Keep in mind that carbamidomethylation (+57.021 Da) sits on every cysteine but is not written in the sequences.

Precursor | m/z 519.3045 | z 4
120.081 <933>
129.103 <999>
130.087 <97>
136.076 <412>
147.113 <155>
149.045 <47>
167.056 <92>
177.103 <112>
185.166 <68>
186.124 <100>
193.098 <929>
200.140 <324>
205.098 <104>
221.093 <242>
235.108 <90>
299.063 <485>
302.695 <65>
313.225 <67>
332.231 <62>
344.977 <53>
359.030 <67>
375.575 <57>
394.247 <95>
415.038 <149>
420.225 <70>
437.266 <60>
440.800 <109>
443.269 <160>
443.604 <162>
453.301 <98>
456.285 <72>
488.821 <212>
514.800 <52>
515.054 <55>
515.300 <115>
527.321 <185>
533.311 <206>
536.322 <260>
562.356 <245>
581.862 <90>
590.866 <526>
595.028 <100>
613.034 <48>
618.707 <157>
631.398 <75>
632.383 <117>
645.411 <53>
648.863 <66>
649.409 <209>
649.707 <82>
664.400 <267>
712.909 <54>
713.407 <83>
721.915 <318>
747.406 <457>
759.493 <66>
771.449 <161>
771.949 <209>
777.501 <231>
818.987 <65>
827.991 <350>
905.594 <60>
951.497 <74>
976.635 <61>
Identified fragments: y1+ +K (147.113); y3+ +GK (332.231); y5+ +GF (536.322); y6+ +I (649.409); y7+ +K (777.501); y8+ +K (905.594); y8++ (453.301); y9+ +A (976.635); y9++ (488.821); y10++ +F (562.356); y11++ +G (590.866); y11+++ (394.247); y12++ +F (664.400); y12+++ (443.269); y13++ +D (721.915); y14++ +V (771.449); y15++ +L (827.991); y16+++ +K (595.028); y17+++ +A (618.707); b2+ +GY (221.093); b4+ +AK (420.225); b5+ +L (533.311); b6+ +V (632.383); b7+ +D (747.406); b9+ +FG (951.497); b13++ (713.407); y1-H2O+ (129.103); y1-NH3+ (130.087); y13-H2O++ (712.909); y15-H2O++ (818.987); b5-H2O+ (515.300); a2+ (193.098); precursor-H2O++++ (514.800); internal-FG-CO (177.103); internal-GK (186.124); internal-AK (200.140); internal-FG (205.098); internal-YA (235.108); internal-AKL (313.225); internal-KLVD (456.285); imm(F) (120.081); imm(Y) (136.076); y12+++ M+1 (443.604); precursor-H2O++++ M+1 (515.054); y14++ M+1 (771.949)
Assignment: GYAKLVDFGFAKKIGFGKK 99%
Theoretical neutral mass: 2073.1775 Da | Precursor error: +5.5 ppm | Intensity explained: 84% | Bonds covered: 15 of 18 | Protein match: cGMP-dependent protein kinase 1 (PRKG1, Q13976) | Position in protein: 496-514 | Precursor neutral mass: 2073.189 Da

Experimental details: Species sampled: Homo sapiens. Protease: trypsin. Which fragmentation method? HCD.